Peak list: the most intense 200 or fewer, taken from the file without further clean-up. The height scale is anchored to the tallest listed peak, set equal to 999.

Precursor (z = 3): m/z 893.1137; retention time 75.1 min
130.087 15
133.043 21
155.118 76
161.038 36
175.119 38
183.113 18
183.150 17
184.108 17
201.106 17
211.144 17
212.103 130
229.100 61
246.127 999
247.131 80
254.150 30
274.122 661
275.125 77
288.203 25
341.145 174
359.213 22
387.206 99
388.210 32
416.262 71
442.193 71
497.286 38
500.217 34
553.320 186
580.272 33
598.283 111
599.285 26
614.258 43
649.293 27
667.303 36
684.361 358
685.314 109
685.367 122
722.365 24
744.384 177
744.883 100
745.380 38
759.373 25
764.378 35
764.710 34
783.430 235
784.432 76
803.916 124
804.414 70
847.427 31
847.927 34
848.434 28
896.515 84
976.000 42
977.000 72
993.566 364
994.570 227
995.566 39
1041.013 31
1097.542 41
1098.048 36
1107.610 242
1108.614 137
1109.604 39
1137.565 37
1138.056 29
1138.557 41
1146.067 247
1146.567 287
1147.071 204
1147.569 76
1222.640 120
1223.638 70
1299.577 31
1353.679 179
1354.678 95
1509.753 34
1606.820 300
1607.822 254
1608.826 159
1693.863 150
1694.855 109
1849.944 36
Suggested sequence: C(cam)IIPNETK(fo)SPGVMDNPLVMHQLR (90%)
Modifications: carbamidomethylation on C1 and formylation on K8
Monoisotopic mass: 2676.3186 Da
Precursor mass error: +0.3 ppm
Matched intensity: 89%
Backbone bonds with an ion: 18 of 22
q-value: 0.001
From protein: Myosin-7 (Myh7, Q91Z83)
Residues: 672-694
Organism: Mus musculus
Fragment assignments: 175.12 -> y1 | 288.20 -> y2 | 416.26 -> y3 | 553.32 -> y4 | 684.36 -> y5 | 783.43 -> y6 | 896.52 -> y7 | 993.57 -> y8 | 497.29 -> y8^2 | 1107.61 -> y9 | 1222.64 -> y10 | 1353.68 -> y11 | 1606.82 -> y14 | 803.92 -> y14^2 | 1693.86 -> y15 | 847.43 -> y15^2 | 1849.94 -> y16 | 976.00 -> y17^2 | 1097.54 -> y19^2 | 1146.07 -> y20^2 | 764.38 -> y20^3 | 274.12 -> b2 | 387.21 -> b3 | 133.04 -> a1 | 246.13 -> a2 | 359.21 -> a3 | 183.15 -> int(IP-28) | 184.11 -> int(PN-28) | 211.14 -> int(IP) | 212.10 -> int(PN) | 254.15 -> int(PGV) | 341.15 -> int(PNE) | 442.19 -> int(PNET) | 500.22 -> int(PGVMD) | 598.28 -> int(PNETK(fo)) | 614.26 -> int(PGVMDN) | 685.31 -> int(PNETK(fo)S) | 247.13 -> a2 iso1 | 275.13 -> b2 iso1 | 388.21 -> b3 iso1 | 599.29 -> int(PNETK(fo)) iso1 | 685.37 -> y5 iso1 | 764.71 -> y20^3 iso1 | 784.43 -> y6 iso1 | 804.41 -> y14^2 iso1 | 847.93 -> y15^2 iso1 | 848.43 -> y15^2 iso2 | 994.57 -> y8 iso1 | 995.57 -> y8 iso2 | 1098.05 -> y19^2 iso1 | 1108.61 -> y9 iso1 | 1146.57 -> y20^2 iso1 | 1147.07 -> y20^2 iso2 | 1147.57 -> y20^2 iso3 | 1223.64 -> y10 iso1 | 1354.68 -> y11 iso1 | 1607.82 -> y14 iso1 | 1608.83 -> y14 iso2 | 1694.86 -> y15 iso1

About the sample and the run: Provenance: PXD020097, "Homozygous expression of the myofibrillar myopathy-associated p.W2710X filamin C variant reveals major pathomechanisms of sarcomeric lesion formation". The biological material was derived from Mus musculus. Sample conditions: material: soleus muscle fiber sarcoplasm, laser-microdissected; extract: tryptic digest. Proteins were digested with trypsin. The measurements were made on Q Exactive.